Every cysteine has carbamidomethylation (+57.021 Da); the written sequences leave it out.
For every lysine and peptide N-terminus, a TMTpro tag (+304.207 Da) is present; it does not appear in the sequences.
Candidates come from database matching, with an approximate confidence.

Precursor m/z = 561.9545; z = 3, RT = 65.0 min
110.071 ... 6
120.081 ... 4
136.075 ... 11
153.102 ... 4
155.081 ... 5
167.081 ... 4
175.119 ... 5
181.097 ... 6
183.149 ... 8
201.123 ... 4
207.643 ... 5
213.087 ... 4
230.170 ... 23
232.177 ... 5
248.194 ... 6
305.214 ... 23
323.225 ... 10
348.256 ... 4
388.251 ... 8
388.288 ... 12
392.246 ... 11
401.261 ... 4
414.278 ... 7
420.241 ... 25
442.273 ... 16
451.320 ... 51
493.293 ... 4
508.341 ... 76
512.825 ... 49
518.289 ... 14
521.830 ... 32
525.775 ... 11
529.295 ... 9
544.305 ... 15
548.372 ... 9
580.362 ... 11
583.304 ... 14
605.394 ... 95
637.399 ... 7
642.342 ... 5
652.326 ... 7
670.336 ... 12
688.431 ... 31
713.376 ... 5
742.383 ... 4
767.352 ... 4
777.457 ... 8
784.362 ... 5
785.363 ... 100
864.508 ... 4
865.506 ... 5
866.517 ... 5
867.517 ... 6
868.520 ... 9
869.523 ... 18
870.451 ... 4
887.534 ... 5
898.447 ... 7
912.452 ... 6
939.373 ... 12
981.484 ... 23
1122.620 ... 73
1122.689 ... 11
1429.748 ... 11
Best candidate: DYSDIT(ph)PGK - almost certain, 99%
Elemental formula: C59[13C]14H117N12[15N]4O26P; Matched intensity: 52%; Bonds covered: 8 of 8; Protein match: General transcription factor IIE subunit 2 (Gtf2e2, Q9D902); Residues: 284-292; Order taken from the database: none
Peak identities:
imm(Y) 136.075
int. PG 155.081
tag ion 305.214
a1 392.246
y5-H3PO4++ 401.261
b1 420.241
y1 451.320
y2 508.341
precursor-H3PO4+++ 529.295
b2 583.304
y3 605.394
a3 642.342
b3-H2O 652.326
b3 670.336
y4-H3PO4 688.431
b4-H2O 767.352
b4 785.363
a5 870.451
b5 898.447
b6-H3PO4 981.484

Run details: Origin (species): Mus musculus. Conditions of this sample: material: chondrocytes; extract: phosphopeptide enriched (Fe-NTA); fraction: 03. Digestion enzyme: trypsin. The mass spectrometer was Orbitrap Fusion Lumos.